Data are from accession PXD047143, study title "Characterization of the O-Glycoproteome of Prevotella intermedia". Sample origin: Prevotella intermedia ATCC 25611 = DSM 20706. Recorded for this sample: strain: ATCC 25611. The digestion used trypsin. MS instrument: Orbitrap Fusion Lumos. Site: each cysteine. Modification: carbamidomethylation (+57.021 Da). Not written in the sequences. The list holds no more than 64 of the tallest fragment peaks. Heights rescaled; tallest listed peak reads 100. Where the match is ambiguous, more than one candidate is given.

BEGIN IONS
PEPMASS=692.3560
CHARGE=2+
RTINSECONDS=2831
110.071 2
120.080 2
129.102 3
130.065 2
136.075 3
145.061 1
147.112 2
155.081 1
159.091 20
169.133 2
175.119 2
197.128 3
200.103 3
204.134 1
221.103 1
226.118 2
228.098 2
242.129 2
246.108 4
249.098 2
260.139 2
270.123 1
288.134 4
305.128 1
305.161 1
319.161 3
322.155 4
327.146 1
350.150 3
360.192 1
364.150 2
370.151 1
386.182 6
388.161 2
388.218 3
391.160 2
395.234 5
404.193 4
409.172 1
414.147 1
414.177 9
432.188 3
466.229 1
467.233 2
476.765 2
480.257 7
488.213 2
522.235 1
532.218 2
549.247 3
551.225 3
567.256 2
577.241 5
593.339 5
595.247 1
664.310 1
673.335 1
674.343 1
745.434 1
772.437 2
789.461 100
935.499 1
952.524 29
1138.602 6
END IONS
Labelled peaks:
| m/z | ion |
|---|---|
| 175.119 | y1 +R |
| 480.257 | y4 +GTF |
| 593.339 | y5 +I |
| 789.461 | y7 +PV |
| 395.234 | y7 2+ |
| 952.524 | y8 +Y |
| 476.765 | y8 2+ |
| 1138.602 | y9 +W |
| 145.061 | b2 +SG |
| 246.108 | b3 +T |
| 432.188 | b4 +W |
| 595.247 | b5 +Y |
| 305.161 | y2-NH3 |
| 772.437 | y7-NH3 |
| 935.499 | y8-NH3 |
| 228.098 | b3-H2O |
| 414.177 | b4-H2O |
| 577.241 | b5-H2O |
| 404.193 | a4 |
| 567.256 | a5 |
| 169.133 | PV-CO internal |
| 197.128 | PV internal |
| 260.139 | TW-CO internal |
| 270.123 | TW-H2O internal |
| 288.134 | TW internal |
| 322.155 | WY-CO internal |
| 350.150 | WY internal |
| 360.192 | YPV internal |
| 120.080 | Imm-F |
| 136.075 | Imm-Y |
| 159.091 | Imm-W |
Matches:
#1 SGTWYPVIGTFR (very strong)
Modifications: none
Monoisotopic mass: 1382.6983 Da
Precursor mass error: -0.6 ppm
Bond coverage: 7 of 11
Observed mass: 1382.697 Da
Peptide ends: one end was not made by the enzyme
Residues whose order the peaks leave open: S1-G2, P6-V7, G9-F11